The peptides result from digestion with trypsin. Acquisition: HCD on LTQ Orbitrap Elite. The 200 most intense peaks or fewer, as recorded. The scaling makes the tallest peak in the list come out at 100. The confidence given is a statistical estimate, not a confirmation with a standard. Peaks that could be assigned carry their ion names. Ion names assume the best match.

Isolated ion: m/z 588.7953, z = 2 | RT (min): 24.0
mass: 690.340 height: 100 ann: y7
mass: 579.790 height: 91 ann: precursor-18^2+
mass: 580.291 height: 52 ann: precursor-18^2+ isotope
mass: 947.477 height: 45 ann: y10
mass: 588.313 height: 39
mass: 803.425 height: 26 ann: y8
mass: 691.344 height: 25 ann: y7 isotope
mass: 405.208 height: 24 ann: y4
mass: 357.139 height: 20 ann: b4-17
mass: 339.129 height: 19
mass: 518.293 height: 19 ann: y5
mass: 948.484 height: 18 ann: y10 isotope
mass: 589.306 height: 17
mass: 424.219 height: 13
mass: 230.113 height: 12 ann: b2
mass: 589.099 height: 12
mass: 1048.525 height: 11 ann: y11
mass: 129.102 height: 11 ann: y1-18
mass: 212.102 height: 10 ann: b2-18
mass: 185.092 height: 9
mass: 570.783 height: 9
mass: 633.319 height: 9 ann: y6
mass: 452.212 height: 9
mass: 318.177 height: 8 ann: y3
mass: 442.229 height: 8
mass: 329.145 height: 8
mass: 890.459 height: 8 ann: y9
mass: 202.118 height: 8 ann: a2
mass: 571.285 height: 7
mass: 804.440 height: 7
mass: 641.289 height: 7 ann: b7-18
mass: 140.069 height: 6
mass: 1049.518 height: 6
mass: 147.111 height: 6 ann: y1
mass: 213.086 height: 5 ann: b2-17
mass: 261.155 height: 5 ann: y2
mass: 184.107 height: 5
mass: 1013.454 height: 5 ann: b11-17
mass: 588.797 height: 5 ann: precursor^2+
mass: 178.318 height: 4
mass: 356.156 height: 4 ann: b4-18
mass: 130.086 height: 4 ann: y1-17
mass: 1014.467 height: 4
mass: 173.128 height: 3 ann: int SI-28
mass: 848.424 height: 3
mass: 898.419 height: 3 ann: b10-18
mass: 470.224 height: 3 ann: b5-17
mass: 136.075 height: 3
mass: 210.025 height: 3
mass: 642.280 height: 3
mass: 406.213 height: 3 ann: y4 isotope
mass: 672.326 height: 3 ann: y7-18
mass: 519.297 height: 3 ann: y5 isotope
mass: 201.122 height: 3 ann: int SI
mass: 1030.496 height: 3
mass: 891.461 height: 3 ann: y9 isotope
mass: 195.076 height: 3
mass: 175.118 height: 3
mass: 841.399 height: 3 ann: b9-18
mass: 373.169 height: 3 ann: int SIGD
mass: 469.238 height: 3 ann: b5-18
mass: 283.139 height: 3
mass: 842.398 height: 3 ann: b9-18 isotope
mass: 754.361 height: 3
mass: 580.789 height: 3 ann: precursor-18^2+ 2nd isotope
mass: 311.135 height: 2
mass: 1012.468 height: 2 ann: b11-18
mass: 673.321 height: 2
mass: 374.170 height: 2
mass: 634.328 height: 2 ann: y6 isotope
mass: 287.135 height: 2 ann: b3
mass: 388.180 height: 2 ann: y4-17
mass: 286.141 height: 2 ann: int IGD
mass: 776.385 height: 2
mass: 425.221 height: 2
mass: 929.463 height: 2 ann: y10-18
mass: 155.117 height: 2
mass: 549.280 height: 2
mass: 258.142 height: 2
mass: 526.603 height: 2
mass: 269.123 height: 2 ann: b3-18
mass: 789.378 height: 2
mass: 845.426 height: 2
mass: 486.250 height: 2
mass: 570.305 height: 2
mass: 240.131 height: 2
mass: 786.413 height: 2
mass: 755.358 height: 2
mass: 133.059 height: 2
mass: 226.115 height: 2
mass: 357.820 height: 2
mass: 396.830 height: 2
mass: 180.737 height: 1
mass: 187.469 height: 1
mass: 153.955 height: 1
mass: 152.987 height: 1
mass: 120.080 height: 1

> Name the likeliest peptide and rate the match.
1. QTGSIGDISGNK	secure

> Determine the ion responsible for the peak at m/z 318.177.
m/z 318.177 = y3; the last 3 residues (GNK), charge 1+.